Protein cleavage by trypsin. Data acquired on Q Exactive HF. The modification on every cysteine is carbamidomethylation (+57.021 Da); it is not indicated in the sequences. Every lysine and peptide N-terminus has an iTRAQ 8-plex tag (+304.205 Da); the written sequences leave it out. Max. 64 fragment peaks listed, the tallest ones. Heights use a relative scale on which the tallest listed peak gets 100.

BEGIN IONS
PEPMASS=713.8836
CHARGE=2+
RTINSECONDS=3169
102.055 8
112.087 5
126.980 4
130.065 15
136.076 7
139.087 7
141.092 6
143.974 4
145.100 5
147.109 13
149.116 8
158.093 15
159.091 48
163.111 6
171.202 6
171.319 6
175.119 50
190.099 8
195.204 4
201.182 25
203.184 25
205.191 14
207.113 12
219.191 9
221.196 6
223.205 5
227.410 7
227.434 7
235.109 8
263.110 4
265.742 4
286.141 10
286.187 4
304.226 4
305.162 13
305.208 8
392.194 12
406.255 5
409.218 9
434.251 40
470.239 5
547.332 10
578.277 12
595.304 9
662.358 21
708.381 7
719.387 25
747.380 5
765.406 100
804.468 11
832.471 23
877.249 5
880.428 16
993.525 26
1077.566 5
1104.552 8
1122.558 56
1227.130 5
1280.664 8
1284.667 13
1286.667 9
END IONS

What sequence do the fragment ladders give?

For precursor m/z 713.8836 and charge 2+: neutral mass 1425.753 Da.

y series read C-terminus first; origin at water plus a proton (19.018):
y1 175.119: +156.101 = R
y3 409.218: +234.099 = possibly A + Y, or F + S, or H + P (order not shown)
y4 595.304: +186.086 = W
y5 708.381: +113.077 = L/I
y6 765.406: +57.025 = G
y7 880.428: +115.022 = D
y8 993.525: +113.097 = L/I
Remainder from the last y ion to MH+: 433.23 = E with the terminal +304.21

The b-ion series, read from the N-terminus, with a start of 1.007 (one proton):
b1 434.251: +433.244 = E with the terminal +304.21
b2 547.332: +113.081 = L/I
b3 662.358: +115.026 = D
b4 719.387: +57.029 = G
b5 832.471: +113.084 = L/I

That gives ELDGLW[234.099]R; these steps do not settle the rest. Leu and Ile weigh the same, so both are written L.

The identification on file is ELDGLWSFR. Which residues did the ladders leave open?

234.099 = SF (calculated 234.100)
Its calculated mass is 1425.756 Da, and the precursor gives 1425.753.

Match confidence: 99%
Peak assignments:
102.055 imm. E
112.087 imm. R-NH3
158.093 y1-NH3
159.091 imm. W
175.119 y1
207.113 internal-SF-CO
235.109 internal-SF
286.141 internal-LDG
305.162 y2-NH3
392.194 y3-NH3
406.255 a1
409.218 y3
434.251 b1
547.332 b2
578.277 y4-NH3
595.304 y4
662.358 b3
708.381 y5
719.387 b4
747.380 y6-H2O
765.406 y6
832.471 b5
880.428 y7
993.525 y8